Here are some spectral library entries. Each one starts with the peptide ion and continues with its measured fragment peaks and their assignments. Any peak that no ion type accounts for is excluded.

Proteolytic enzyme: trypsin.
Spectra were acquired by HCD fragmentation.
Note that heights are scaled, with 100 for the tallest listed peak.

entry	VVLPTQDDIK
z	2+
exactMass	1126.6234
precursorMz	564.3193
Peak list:
129.102	22 (y1-H2O)
130.086	10 (y1-NH3)
147.112	19 (y1)
171.149	65 (a2)
185.165	3 (internal VL-CO)
199.144	98 (b2)
213.159	2 (internal VL)
244.092	10 (internal QD)
260.195	22 (y2)
312.227	7 (b3)
408.708	38 (y7²⁺)
442.192	3 (internal PTQD)
460.165	2 (internal TQDD)
465.251	11 (y8²⁺)
490.251	3 (y4)
557.220	23 (internal PTQDD)
618.305	9 (y5)
670.301	19 (internal PTQDDI)
719.357	17 (y6)
798.402	7 (y7-H2O)
816.407	100 (y7)
911.472	3 (y8-H2O)
929.493	36 (y8)
1028.553	3 (y9)
//
Certainty: almost certain, 99%

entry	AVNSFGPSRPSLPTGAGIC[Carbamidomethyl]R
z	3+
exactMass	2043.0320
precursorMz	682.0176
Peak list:
120.081	22 (imm. F)
143.118	40 (a2)
171.112	28 (b2)
174.087	5 (internal NS-CO)
175.119	10 (y1)
186.124	15 (internal VN-CO)
201.123	3 (internal SL)
202.081	9 (internal NS)
207.113	8 (internal SF-CO)
214.119	13 (internal VN)
235.108	3 (internal SF)
285.155	16 (b3)
354.176	6 (b4-H2O)
372.189	6 (b4)
416.210	13 (y8²⁺)
633.307	11 (y6)
734.362	10 (y7)
734.886	39 (b15²⁺)
754.389	9 (y15-H2O²⁺)
763.397	100 (y15²⁺)
828.422	3 (y16-NH3²⁺)
831.417	24 (y8)
836.932	46 (y16²⁺)
880.450	38 (y17²⁺)
928.463	6 (y18-H2O²⁺)
928.956	15 (y18-NH3²⁺)
937.472	52 (y18²⁺)
1128.578	9 (y11)
1213.620	7 (b12)
//
Certainty: almost certain, 99%

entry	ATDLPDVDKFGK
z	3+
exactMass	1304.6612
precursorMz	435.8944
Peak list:
120.080	5 (imm. F)
129.102	13 (y1-H2O)
130.086	2 (y1-NH3)
145.097	28 (a2)
147.113	7 (y1)
155.081	6 (b2-H2O)
173.092	17 (b2)
185.092	5 (internal PD-CO)
189.086	3 (internal TD-CO)
201.123	40 (internal DL-CO)
204.134	3 (y2)
213.087	15 (internal PD)
217.082	12 (internal TD)
229.118	3 (internal DL)
244.129	2 (internal DK)
270.108	6 (b3-H2O)
288.116	2 (b3)
312.154	5 (internal PDV)
330.164	2 (internal TDL)
351.202	6 (y3)
383.188	2 (b4-H2O)
427.181	6 (internal PDVD)
444.235	10 (y8-H2O²⁺)
453.239	100 (y8²⁺)
479.296	8 (y4)
509.780	11 (y9²⁺)
555.277	3 (internal PDVDK)
567.295	3 (y10²⁺)
594.325	12 (y5)
693.393	18 (y6)
702.348	5 (internal PDVDKF)
808.418	22 (y7)
905.471	40 (y8)
//
Certainty: almost certain, 99%

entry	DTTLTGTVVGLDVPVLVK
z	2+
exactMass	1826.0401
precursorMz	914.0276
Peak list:
129.102	12 (y1-H2O)
130.086	12 (y1-NH3)
147.113	26 (y1)
169.133	10 (internal VP-CO)
173.128	13 (internal TV-CO)
187.144	9 (internal TL-CO)
197.128	14 (internal VP)
201.123	13 (internal TV)
215.140	15 (internal TL)
217.081	8 (b2)
246.181	11 (y2)
300.118	59 (b3-H2O)
310.212	20 (internal PVL)
318.129	21 (b3)
359.264	17 (y3)
385.205	9 (internal VGLD)
409.281	12 (internal VPVL)
413.202	25 (b4-H2O)
425.237	9 (internal LDVP)
431.211	15 (b4)
504.267	11 (a5)
514.248	11 (b5-H2O)
532.261	18 (b5)
555.386	99 (y5)
654.452	33 (y6)
672.315	29 (b7-H2O)
690.328	10 (b7)
769.488	19 (y7)
771.388	29 (b8-H2O)
870.457	11 (b9-H2O)
882.559	12 (y8)
939.587	99 (y9)
1038.655	100 (y10)
1137.730	28 (y11)
1238.760	13 (y12)
1295.791	45 (y13)
1396.840	36 (y14)
//
Certainty: almost certain, 99%

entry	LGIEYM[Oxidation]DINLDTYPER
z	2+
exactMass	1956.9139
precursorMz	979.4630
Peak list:
136.075	100 (imm. Y)
143.117	18 (a2)
171.112	23 (b2)
175.119	34 (y1)
401.214	52 (y3)
413.236	16 (b4)
564.273	20 (y4)
665.321	41 (y5)
780.354	37 (y6)
893.431	19 (y7)
1007.473	78 (y8)
1120.570	33 (y9)
1235.595	55 (y10)
1382.619	29 (y11)
1481.687	22 (y12-CH4SO)
//
Certainty: almost certain, 99%